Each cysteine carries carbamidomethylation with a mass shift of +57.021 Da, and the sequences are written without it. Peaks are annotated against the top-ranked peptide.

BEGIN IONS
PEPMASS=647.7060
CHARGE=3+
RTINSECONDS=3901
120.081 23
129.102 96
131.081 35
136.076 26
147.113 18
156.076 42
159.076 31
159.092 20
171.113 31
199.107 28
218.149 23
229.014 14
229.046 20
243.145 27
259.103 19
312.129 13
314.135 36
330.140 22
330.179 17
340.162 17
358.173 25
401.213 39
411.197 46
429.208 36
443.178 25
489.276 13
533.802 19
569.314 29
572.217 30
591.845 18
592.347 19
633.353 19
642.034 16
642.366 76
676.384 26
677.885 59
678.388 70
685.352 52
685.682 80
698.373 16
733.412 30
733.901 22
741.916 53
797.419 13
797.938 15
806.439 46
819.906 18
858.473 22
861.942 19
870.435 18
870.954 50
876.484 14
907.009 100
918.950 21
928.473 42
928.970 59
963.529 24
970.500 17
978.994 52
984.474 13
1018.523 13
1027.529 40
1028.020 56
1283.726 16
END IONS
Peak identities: 330.179 -> y(6)-NH3 2+, 642.034 -> prec-NH3 3+, 676.384 -> y(6), 733.412 -> b(14)-H2O 2+, 733.901 -> b(14)-NH3 2+, 858.473 -> y(16) 2+, 876.484 -> y(8), 907.009 -> y(17) 2+, 963.529 -> y(9)
Best candidate: KPQGRVVNVSSIMSVRAL
Chance of being right: 0.90
Elemental formula: C83H149N27O24S; Calculated monoisotopic mass: 1940.0989 Da; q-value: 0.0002; Stretches of unproven order: Q3-V9, S11-I12, M13-L18

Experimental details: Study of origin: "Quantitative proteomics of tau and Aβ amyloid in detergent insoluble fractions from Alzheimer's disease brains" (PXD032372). The sample was obtained from Homo sapiens. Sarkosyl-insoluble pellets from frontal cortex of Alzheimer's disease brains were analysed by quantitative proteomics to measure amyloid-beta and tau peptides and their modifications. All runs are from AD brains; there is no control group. Conditions of this sample: material: frontal cortex; clinical group: Alzheimer's disease. The digesting enzyme was Lys-N. How were the spectra acquired? On Orbitrap Eclipse, using HCD.